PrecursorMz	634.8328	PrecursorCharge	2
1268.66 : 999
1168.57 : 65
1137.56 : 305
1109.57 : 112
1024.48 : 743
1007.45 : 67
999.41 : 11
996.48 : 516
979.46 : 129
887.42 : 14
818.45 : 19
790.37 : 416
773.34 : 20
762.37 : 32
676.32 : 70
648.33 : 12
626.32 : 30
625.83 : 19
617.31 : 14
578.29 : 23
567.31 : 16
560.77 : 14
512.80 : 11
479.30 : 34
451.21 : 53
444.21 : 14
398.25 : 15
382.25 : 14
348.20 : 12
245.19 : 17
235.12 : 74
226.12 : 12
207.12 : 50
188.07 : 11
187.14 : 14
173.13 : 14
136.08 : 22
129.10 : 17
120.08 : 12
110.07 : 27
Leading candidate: RYMPQNPHII
Confidence: very strong
Explained intensity: 91% | Cleavages seen: 6 of 9 | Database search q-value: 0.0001 | From protein: Histone-binding protein RBBP7 (RBBP7, Q16576) | Residues: 130-139 | Taxon: Homo sapiens
Fragment annotation:
1268.66 : 999 "p"
1168.57 : 65 "?"
1137.56 : 305 "b9"
1109.57 : 112 "a9"
1024.48 : 743 "b8"
1007.45 : 67 "b8-NH3"
999.41 : 11 "?"
996.48 : 516 "a8"
979.46 : 129 "?"
887.42 : 14 "b7"
818.45 : 19 "y7"
790.37 : 416 "b6"
773.34 : 20 "b6-NH3"
762.37 : 32 "a6"
676.32 : 70 "b5"
648.33 : 12 "a5"
626.32 : 30 "p-NH3++"
625.83 : 19 "p-H2O++"
617.31 : 14 "?"
578.29 : 23 "?"
567.31 : 16 "?"
560.77 : 14 "b9-NH3++"
512.80 : 11 "?"
479.30 : 34 "y4"
451.21 : 53 "b3"
444.21 : 14 "b7++"
398.25 : 15 "?"
382.25 : 14 "y3"
348.20 : 12 "int(PHI)"
245.19 : 17 "y2"
235.12 : 74 "int(PH)"
226.12 : 12 "int(PQ)"
207.12 : 50 "int(PH-CO)"
188.07 : 11 "?"
187.14 : 14 "?"
173.13 : 14 "?"
136.08 : 22 "Y immonium"
129.10 : 17 "?"
120.08 : 12 "?"
110.07 : 27 "H immonium"

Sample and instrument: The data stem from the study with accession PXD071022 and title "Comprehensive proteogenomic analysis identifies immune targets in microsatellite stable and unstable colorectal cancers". The sample was prepared from Homo sapiens. Sample details: material: primary tumor tissue (colon); clinical group: colorectal adenocarcinoma; extract: HLA class I peptides (W6/32 immunoprecipitation). Proteolytic digestion was not part of the sample preparation. Instrument = Orbitrap Ascend.